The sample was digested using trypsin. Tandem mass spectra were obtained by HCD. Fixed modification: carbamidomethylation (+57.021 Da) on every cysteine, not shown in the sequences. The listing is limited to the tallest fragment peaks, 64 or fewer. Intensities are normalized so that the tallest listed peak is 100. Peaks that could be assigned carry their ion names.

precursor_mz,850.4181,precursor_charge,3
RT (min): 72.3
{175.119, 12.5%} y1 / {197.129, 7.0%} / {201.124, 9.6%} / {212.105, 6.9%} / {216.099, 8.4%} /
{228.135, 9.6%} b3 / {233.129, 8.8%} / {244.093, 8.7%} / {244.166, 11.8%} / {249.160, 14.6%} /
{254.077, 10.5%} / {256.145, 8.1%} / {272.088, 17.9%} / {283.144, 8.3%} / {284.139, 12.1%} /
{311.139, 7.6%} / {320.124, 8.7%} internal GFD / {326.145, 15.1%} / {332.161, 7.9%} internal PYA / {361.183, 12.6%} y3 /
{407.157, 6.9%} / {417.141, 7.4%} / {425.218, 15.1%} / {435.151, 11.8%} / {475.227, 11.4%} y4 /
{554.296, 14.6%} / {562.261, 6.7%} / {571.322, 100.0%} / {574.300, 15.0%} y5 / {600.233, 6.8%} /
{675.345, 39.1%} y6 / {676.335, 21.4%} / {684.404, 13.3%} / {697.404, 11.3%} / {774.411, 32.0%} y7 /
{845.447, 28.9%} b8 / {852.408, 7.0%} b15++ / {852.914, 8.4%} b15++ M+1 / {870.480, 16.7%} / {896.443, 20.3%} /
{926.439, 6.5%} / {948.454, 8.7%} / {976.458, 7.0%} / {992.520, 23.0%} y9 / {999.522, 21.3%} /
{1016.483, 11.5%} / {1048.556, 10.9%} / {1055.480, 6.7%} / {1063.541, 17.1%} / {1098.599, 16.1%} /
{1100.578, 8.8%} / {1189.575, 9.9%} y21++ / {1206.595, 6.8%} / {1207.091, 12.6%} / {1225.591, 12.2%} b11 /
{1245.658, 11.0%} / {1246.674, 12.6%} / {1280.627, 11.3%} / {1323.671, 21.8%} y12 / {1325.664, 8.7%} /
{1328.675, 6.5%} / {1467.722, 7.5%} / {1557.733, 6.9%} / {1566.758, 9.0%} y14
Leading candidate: AVGFDLEIHNEPYAFAVTVNGER as its M+1 isotope
Confidence: strong, 85%
Calculated mass: 2547.2394 Da
Matched intensity: 31%
Backbone bonds with an ion: 13 of 22
Observed mass: 2548.232 Da (M+1 peak)
Residues whose order the peaks leave open: A1-V2, F4-I8, N10-E11, P12-A14, G21-E22